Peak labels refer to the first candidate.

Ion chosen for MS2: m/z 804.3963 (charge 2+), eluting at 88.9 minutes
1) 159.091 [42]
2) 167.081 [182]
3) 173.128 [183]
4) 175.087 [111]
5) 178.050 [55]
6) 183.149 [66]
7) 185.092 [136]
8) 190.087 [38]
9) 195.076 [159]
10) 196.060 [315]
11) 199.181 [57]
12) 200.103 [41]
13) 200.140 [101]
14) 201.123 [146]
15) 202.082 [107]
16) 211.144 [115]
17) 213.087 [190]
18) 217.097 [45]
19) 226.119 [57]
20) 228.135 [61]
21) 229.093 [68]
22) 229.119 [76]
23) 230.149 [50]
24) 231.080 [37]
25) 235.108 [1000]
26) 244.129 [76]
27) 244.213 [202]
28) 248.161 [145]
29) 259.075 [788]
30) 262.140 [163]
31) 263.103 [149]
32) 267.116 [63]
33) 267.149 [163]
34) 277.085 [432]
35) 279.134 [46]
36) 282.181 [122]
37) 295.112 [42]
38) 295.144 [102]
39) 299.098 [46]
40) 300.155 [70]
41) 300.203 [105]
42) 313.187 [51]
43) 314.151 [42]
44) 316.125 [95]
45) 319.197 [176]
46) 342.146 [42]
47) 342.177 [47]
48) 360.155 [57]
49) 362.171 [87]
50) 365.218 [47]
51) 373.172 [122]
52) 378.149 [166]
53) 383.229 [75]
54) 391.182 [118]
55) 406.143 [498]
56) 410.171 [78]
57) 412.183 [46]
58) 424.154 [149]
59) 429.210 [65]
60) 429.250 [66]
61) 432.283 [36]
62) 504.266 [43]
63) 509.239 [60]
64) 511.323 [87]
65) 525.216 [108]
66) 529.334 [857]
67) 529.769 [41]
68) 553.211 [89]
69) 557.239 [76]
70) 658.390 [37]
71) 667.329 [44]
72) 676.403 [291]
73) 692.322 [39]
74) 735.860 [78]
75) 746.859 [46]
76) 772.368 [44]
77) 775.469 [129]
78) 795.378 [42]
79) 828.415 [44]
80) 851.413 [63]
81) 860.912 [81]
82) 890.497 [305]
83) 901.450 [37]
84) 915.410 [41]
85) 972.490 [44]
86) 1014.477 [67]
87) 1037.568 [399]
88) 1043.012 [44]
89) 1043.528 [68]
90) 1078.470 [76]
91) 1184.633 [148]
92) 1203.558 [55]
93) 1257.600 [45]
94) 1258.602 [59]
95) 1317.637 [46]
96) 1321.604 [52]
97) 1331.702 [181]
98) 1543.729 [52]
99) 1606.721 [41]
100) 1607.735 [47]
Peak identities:
- b2-CH4SO, 213.087
- y2-H2O, 230.149
- y2, 248.161
- b2-H2O, 259.075
- b2, 277.085
- int PLA, 282.181
- y3, 319.197
- b3-CH4SO, 360.155
- int FDV, 362.171
- int PLAT, 383.229
- b3-H2O, 406.143
- int FFD, 410.171
- b3, 424.154
- int FPLA, 429.250
- y4, 432.283
- int FFDV, 509.239
- y5-H2O, 511.323
- y5, 529.334
- b4-H2O, 553.211
- int FFFD, 557.239
- y6-H2O, 658.390
- y6, 676.403
- y7, 775.469
- y8, 890.497
- y9, 1037.568
- y10, 1184.633
- y11, 1331.702
Match: EM[Oxidation]FFFDVFPLATK (99%)
Mods: oxidation on M2 | Formula: C79H110N14O20S | Calculated monoisotopic mass: 1606.7742 Da | Explained intensity: 46% | Cleavages seen: 10 of 12 | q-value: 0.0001 | Precursor neutral mass: 1606.778 Da | Stretches of unproven order: E1-M2, T12-K13

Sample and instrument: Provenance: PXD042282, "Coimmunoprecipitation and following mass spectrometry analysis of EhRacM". Sample organism: Entamoeba histolytica HM-1:IMSS. Experimental condition: strain: HM-1:IMSS; material: trophozoites; genotype: empty vector (pEhEx-HA mock); treatment: DSP crosslinking; medium: BIS medium; extract: anti-HA co-immunoprecipitation eluate. Enzyme used for proteolysis: trypsin. Acquisition instrument: Orbitrap Fusion Lumos.